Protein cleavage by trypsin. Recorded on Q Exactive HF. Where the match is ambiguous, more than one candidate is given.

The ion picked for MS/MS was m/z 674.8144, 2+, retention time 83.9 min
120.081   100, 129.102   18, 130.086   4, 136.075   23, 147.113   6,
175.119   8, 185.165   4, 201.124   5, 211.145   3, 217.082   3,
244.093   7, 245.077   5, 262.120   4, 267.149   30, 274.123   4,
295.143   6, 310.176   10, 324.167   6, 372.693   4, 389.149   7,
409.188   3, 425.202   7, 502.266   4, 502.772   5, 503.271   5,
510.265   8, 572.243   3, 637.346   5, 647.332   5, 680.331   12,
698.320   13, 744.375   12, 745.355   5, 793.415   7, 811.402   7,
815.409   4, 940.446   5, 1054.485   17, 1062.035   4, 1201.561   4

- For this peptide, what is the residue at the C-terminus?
  Lysine, written K.

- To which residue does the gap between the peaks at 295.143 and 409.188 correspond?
  gap=114.045; residue=asparagine (N); residue mass=114.043

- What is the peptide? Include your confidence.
  FFNELC(cam)LDYK - firm, 99%

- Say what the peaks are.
  F immonium (120.081) | a2 (267.149) | Y immonium (136.075) | y1-H2O (129.102) | y8 (1054.485) | y5 (698.320) | y2 (310.176) | C(cam)LD internal (389.149) | NE internal (244.093) | y6 (811.402) | y3 (425.202) | y1 (147.113) | b2 (295.143) | y7 (940.446) | y9 (1201.561) | LC(cam) internal (274.123) | FN internal (262.120) | y1-NH3 (130.086) | b3 (409.188)